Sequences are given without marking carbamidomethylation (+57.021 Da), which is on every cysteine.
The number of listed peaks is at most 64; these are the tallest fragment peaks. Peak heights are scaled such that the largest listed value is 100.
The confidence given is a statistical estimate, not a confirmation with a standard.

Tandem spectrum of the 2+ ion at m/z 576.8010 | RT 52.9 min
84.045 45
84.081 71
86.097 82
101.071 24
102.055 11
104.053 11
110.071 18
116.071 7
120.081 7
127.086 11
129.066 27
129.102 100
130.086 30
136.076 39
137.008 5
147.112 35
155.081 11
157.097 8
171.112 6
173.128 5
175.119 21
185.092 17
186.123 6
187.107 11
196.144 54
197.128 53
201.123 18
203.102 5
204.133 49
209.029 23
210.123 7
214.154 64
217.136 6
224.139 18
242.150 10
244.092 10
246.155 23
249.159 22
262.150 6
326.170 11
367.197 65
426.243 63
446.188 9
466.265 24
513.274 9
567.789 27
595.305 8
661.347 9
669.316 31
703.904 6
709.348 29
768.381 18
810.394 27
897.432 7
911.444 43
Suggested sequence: QITTNEVYGK
Confidence in the match: high
Mods: none
Formula: C50H81N13O18
Bond coverage: 8 of 9
Precursor neutral mass: 1151.587 Da
Order not fixed by the main ion series: Q1-I2
Interpreted peaks: 84.045 -> Imm-E-H2O, 84.081 -> Imm-K-NH3, 86.097 -> Imm-L/I, 101.071 -> a1, 102.055 -> Imm-E, 129.102 -> y1-H2O, 130.086 -> y1-NH3, 136.076 -> Imm-Y, 147.112 -> y1, 185.092 -> TT-H2O internal, 186.123 -> y2-H2O, 187.107 -> y2-NH3, 203.102 -> TT internal, 204.133 -> y2, 214.154 -> a2, 224.139 -> b2-H2O, 242.150 -> b2, 244.092 -> NE internal, 326.170 -> b3-NH3, 367.197 -> y3, 446.188 -> TTNE internal, 466.265 -> y4, 567.789 -> prec-H2O++, 595.305 -> y5, 669.316 -> b6-H2O, 709.348 -> y6, 768.381 -> b7-H2O, 810.394 -> y7, 911.444 -> y8

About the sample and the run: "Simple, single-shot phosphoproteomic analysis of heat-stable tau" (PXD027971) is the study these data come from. Species in the dataset: Macaca mulatta and Rattus norvegicus. Experimental condition: material: dorsolateral prefrontal cortex; time: 15.5 years of age; age group: young; extract: heat-stable fraction, total lysate (unenriched). The digestion used trypsin. The mass spectrometer used for acquisition was Q Exactive.